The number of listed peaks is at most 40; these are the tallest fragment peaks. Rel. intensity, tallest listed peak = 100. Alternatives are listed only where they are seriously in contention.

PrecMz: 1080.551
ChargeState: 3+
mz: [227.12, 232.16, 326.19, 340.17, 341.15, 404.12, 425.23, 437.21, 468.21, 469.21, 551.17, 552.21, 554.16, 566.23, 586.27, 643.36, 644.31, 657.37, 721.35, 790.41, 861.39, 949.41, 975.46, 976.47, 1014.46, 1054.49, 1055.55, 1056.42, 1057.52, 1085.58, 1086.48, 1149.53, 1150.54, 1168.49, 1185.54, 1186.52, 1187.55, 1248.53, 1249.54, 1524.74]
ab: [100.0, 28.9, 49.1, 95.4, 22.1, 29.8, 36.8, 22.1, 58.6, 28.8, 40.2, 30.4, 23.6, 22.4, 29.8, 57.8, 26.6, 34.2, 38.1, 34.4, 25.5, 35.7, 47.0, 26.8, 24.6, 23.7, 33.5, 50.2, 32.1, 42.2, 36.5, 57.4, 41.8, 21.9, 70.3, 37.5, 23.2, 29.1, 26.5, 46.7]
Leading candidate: DPIVFAM[Oxidation]ANPIPEIQPELVAEEVAVM[Oxidation]ATGR (confident, 99%)
Modified residues: oxidation on M7 and oxidation on M26; Molecular formula: C143H231N35O46S2; Monoisotopic mass: 3238.6254 Da; Share of listed intensity explained: 54%; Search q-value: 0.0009; Taxon: Trichodesmium erythraeum; Neutral mass: 3238.631 Da
Peak assignments:
* 232.16 = y2
* 404.12 = y4
* 551.17 = y5
* 721.35 = y7
* 949.41 = y9
* 1149.53 = y11
* 1248.53 = y12
* 326.19 = b3
* 425.23 = b4
* 643.36 = b6
* 790.41 = b7
* 861.39 = b8
* 975.46 = b9
* 1185.54 = b11
* 1524.74 = b14
* 1054.49 = b10-H2O
* 1168.49 = b11-NH3
* 644.31 = b6 isotope
* 976.47 = b9 isotope
* 1150.54 = y11 isotope
* 1186.52 = b11 isotope
* 1249.54 = y12 isotope

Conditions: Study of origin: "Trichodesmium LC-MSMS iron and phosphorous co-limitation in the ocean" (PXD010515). The sample was prepared from Trichodesmium erythraeum IMS101. Conditions of this sample: strain: IMS101. Digest: trypsin. Measurements were performed with Orbitrap Fusion as the instrument. Low-resolution MS/MS; allow 0.5 m/z on fragment masses.